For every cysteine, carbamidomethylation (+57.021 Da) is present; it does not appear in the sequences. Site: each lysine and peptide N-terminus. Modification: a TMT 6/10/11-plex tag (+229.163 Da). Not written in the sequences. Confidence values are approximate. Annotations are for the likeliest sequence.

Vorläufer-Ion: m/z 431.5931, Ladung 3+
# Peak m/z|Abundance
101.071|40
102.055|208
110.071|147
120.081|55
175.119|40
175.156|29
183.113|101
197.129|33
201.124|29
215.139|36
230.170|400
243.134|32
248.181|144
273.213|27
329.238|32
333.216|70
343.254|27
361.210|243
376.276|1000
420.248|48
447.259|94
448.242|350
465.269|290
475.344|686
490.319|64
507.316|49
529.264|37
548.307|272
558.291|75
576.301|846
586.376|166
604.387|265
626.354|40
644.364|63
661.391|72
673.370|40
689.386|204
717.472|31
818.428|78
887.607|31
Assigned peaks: 376.276 -> y1, 475.344 -> y2, 604.387 -> y3, 717.472 -> y4, 361.210 -> b1, 448.242 -> b2, 576.301 -> b3, 689.386 -> b4, 818.428 -> b5, 586.376 -> y3-H2O, 558.291 -> b3-H2O, 333.216 -> a1, 420.248 -> a2, 548.307 -> a3, 661.391 -> a4, 215.139 -> internal LE-CO, 243.134 -> internal LE, 101.071 -> immonium Q, 102.055 -> immonium E, 230.170 -> tag ion
Peptide: MSQLEVK
Estimated confidence: 98%
Mods: only the fixed ones | Monoisotopic mass: 1291.7576 Da | Mass error: -0.1 ppm | Cleavages seen: 6 of 6 | Protein: Desmoplakin (DSP, P15924) | Location: 316-322 | Precursor neutral mass: 1291.757 Da | Residues the ladder does not order: none

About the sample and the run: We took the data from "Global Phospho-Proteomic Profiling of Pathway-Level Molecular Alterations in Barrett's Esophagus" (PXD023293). organism=Homo sapiens. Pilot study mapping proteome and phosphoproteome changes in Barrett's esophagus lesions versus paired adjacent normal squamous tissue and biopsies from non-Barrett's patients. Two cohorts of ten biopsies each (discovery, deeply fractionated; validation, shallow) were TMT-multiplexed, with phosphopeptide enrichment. The sample: material: esophageal biopsy; multiplexed: Barrett's esophagus, paired adjacent normal and non-Barrett's control biopsies. Peptides were generated by digestion with trypsin. The instrument in this experiment was Q Exactive HF-X. These are deconvoluted peaks, so an ion of higher charge, the precursor included, can appear at its 1+ m/z.